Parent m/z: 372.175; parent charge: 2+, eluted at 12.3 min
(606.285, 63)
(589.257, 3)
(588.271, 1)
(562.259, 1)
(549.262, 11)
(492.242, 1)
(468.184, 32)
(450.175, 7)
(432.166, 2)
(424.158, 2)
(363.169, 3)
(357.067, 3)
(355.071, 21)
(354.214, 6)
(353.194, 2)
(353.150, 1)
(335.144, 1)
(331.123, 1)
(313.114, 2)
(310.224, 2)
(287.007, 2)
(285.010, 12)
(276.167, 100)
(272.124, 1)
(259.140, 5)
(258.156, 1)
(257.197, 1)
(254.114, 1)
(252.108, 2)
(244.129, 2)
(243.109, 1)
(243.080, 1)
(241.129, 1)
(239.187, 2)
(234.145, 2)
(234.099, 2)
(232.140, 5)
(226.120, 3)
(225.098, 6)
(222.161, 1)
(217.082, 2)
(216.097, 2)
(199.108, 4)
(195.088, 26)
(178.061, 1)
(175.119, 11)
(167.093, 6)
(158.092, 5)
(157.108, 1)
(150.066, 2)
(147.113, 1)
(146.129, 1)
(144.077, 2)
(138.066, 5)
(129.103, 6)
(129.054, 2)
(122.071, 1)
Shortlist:
* HGGTDTR (confidence 99%)
PTMs: none; Theoretical neutral mass: 742.3358 Da; Bonds covered: 5 of 6; Protein: Transthyretin (ttr, A0A8P4KCR1); Measured neutral mass: 742.335 Da; Residues the ladder does not order: T4-D5
Labelled peaks: y1-H2O (157.11) | y1-NH3 (158.09) | a2 (167.09) | y1 (175.12) | b2 (195.09) | int GGT (216.10) | int TD (217.08) | b3-H2O (234.10) | b3 (252.11) | y2-H2O (258.16) | y2-NH3 (259.14) | y2 (276.17) | int GGTD (331.12) | b4-H2O (335.14) | precursor-H2O^2 (363.17) | b5-H2O (450.18) | b5 (468.18) | y4 (492.24) | y5 (549.26) | y6-H2O (588.27) | y6-NH3 (589.26) | y6 (606.29)

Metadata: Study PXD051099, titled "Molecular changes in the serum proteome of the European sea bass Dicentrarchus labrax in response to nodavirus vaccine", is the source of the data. Sample origin: Dicentrarchus labrax. Sample conditions: material: blood serum. The digestion used trypsin. Instrument | Orbitrap Exploris 480.